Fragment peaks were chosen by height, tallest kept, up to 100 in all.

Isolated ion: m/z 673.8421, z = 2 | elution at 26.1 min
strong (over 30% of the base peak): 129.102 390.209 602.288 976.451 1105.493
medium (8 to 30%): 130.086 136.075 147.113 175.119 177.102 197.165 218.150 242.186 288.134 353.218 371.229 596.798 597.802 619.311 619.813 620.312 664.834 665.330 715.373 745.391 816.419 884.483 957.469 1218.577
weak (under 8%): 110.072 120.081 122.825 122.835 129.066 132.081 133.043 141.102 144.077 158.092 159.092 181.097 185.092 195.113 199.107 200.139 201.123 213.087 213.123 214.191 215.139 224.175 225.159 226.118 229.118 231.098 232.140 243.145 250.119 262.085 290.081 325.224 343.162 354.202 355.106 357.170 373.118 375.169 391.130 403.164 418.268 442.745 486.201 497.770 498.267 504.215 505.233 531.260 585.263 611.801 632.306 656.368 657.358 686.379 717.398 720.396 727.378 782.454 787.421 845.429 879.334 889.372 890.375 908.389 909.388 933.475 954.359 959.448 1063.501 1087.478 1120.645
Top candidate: KLEC(cam)TLPDGTGR
Confidence: 99%
Mods: carbamidomethylation on C4
Intensity explained: 54%
Bond coverage: 10 of 11
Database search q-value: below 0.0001
Protein match: Nidogen-2 (NID2, Q14112)
Taxon: Homo sapiens
Order not shown by the fragments: G9-T10
Peak annotations: [(175.119, "y1"), (232.140, "y2"), (390.209, "y4"), (505.233, "y5"), (602.288, "y6"), (715.373, "y7"), (816.419, "y8"), (976.451, "y9"), (1105.493, "y10"), (1218.577, "y11"), (242.186, "b2"), (371.229, "b3"), (531.260, "b4"), (632.306, "b5"), (745.391, "b6"), (957.469, "b8"), (158.092, "y1-17"), (585.263, "y6-17"), (1087.478, "y10-18"), (224.175, "b2-18"), (225.159, "b2-17"), (353.218, "b3-18"), (354.202, "b3-17"), (727.378, "b6-18"), (214.191, "a2"), (717.398, "a6"), (664.834, "prec-18^2"), (665.330, "prec-17^2"), (185.092, "int. PD-28"), (213.087, "int. PD"), (215.139, "int. TL"), (262.085, "int. C(cam)T"), (290.081, "int. EC(cam)"), (373.118, "int. EC(cam)T-18"), (375.169, "int. C(cam)TL"), (391.130, "int. EC(cam)T"), (403.164, "int. LEC(cam)"), (504.215, "int. LEC(cam)T"), (133.043, "imm(C(cam))")]

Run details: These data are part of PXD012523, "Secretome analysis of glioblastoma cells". The sample material stems from Homo sapiens. Conditions of this sample: strain: LN308 glioblastoma cell line; material: conditioned medium (secretome); medium: serum-free DMEM; extract: ethanol-precipitated proteins, tryptic digest. Proteolytic enzyme: trypsin. Fragmentation was carried out by HCD, with Q Exactive as the instrument.